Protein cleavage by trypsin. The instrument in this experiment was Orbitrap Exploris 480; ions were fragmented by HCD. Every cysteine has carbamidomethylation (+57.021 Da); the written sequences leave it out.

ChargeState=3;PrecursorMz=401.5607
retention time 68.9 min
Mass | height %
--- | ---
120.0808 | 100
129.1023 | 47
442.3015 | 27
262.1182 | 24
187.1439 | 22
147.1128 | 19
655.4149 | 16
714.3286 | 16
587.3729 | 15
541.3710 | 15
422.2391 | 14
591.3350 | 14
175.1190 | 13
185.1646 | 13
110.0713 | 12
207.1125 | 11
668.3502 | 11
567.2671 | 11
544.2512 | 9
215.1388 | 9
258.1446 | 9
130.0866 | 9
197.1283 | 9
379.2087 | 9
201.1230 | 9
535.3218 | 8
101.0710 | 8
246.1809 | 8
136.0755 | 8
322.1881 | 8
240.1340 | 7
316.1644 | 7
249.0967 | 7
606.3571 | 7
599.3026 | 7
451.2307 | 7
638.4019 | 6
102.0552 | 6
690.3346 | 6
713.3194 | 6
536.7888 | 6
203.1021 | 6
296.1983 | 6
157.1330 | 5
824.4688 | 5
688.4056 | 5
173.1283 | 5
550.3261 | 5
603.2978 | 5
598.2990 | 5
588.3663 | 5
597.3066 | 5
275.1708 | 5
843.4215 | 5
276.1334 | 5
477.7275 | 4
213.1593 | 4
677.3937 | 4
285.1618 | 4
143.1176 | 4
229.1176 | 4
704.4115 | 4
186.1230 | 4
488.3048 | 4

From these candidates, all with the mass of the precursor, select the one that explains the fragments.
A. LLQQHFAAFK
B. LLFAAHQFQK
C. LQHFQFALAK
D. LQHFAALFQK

It is D, LQHFAALFQK.

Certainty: confident, 99%
Fragment assignments:
- 101.0710: Imm-Q
- 110.0713: Imm-H
- 120.0808: Imm-F
- 129.1023: y1-H2O
- 130.0866: y1-NH3
- 147.1128: y1
- 258.1446: y2-NH3
- 275.1708: y2
- 379.2087: b3
- 422.2391: y3
- 535.3218: y4
- 597.3066: b5
- 606.3571: y5
- 668.3502: b6
- 677.3937: y6
- 824.4688: y7